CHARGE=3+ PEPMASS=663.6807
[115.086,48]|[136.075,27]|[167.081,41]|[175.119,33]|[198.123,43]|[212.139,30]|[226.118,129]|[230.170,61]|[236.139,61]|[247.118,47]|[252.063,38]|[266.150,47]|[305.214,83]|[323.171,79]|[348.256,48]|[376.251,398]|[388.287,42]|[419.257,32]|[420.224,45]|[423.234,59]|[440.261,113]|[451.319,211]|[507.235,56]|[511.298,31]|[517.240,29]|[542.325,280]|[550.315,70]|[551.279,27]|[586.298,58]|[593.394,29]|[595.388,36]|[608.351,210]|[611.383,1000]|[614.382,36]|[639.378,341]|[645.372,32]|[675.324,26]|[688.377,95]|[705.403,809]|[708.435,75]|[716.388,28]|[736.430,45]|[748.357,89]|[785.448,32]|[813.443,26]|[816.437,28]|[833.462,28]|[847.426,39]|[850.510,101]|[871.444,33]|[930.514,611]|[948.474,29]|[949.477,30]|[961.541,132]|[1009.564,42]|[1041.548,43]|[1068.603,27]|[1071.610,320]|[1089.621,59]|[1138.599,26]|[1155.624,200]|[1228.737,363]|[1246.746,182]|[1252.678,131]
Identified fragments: 175.119 is y(1) | 440.261 is y(4) | 511.298 is y(5) | 608.351 is y(6) | 705.403 is y(7) | 833.462 is y(8) | 930.514 is y(9) | 1155.624 is y(11) | 1252.678 is y(12) | 376.251 is b(1) | 423.234 is y(4)-17 | 688.377 is y(7)-17 | 816.437 is y(8)-17 | 1041.548 is y(10)-17 | 1138.599 is y(11)-17 | 542.325 is b(3)-98 | 639.378 is b(4)-98 | 736.430 is b(5)-98 | 961.541 is b(7)-98 | 348.256 is a(1) | 198.123 is int. PQ-28 | 226.118 is int. PQ | 266.150 is int. PPA | 323.171 is int. PPQ | 420.224 is int. PPPQ | 305.214 is intact tag
Candidates, best first:
#1 [TMTpro]-APS[Phospho]PPPQPQPPAPPAR [99%]
Mods: a TMTpro tag on the N-terminus and phosphorylation on S3 | Elemental formula: C81[13C]7H139N22[15N]2O26P | Theoretical neutral mass: 1988.0206 Da | Intensity explained: 54% | Bond coverage: 10 of 15 | Protein match: Pleckstrin homology domain-containing family G member 2 (Plekhg2, Q6KAU7) | Location: 1275-1290 | Protein's organism: Mus musculus | Measured neutral mass: 1988.020 Da

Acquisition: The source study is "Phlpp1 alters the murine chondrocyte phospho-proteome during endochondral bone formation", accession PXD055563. Material from Mus musculus was analysed. Recorded for this sample: material: chondrocytes; extract: phosphopeptide enriched (Fe-NTA); fraction: 02. The protein sample was treated with trypsin for digestion. Instrument of acquisition: Orbitrap Fusion Lumos.